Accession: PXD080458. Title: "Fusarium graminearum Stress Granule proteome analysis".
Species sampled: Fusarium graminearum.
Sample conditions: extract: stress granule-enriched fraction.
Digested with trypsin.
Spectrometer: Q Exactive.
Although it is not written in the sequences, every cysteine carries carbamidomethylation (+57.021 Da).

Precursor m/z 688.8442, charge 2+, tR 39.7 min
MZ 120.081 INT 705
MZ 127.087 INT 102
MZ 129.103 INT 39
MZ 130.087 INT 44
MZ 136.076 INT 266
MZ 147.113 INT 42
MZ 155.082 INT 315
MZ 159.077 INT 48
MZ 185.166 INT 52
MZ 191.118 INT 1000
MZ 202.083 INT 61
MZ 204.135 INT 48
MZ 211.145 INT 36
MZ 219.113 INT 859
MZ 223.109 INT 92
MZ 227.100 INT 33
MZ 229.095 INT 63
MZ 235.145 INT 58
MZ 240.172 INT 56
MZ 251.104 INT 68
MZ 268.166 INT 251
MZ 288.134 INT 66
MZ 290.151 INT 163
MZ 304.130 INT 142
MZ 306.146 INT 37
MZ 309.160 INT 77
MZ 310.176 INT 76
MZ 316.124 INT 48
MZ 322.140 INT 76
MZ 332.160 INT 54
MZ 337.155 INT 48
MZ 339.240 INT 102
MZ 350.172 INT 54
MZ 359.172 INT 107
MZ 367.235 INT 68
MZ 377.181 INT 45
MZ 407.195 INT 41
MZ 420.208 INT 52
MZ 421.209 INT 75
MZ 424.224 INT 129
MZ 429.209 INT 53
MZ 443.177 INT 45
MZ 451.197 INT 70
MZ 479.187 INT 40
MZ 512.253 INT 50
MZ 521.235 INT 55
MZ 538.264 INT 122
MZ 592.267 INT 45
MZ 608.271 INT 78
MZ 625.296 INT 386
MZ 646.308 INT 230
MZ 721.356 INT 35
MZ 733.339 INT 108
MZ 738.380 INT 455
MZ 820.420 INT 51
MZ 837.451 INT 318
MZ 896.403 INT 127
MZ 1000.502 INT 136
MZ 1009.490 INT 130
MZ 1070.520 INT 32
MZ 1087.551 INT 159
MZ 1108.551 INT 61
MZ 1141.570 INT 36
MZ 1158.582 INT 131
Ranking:
1) AFASYVISNNYK (confidence 0.99)
PTMs: none
Formula: C64H93N15O19
Matched intensity: 75%
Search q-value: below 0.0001
Protein's organism: Gibberella zeae
Ion assignments:
120.081,F immonium
129.103,y1-H2O
130.087,y1-NH3
136.076,Y immonium
147.113,y1
159.077,internal-AS
191.118,a2
202.083,internal-SN
219.113,b2
223.109,internal-SY-CO
229.095,internal-NN
251.104,internal-SY
288.134,internal-FAS-H2O
290.151,b3
304.130,internal-ASY-H2O
306.146,internal-FAS
310.176,y2
316.124,internal-SNN
322.140,internal-ASY
332.160,internal-SYV-H2O
350.172,internal-SYV
359.172,b4-H2O
377.181,b4
407.195,y3-NH3
421.209,internal-ASYV
424.224,y3
429.209,internal-ISNN
479.187,internal-SNNY
521.235,y4-NH3
538.264,y4
608.271,y5-NH3
625.296,y5
721.356,y6-NH3
738.380,y6
820.420,y7-NH3
837.451,y7
1000.502,y8
1070.520,y9-NH3
1087.551,y9
1141.570,y10-NH3
1158.582,y10
Probably co-isolated: GPLVIYSPETDGK/2 at m/z 688.36, with b2 155.082, y2 204.135, b3 268.166, b4 367.235, y4 420.208, y6 646.308, y7 733.339, y8 896.403, y9 1009.490, y10 1108.551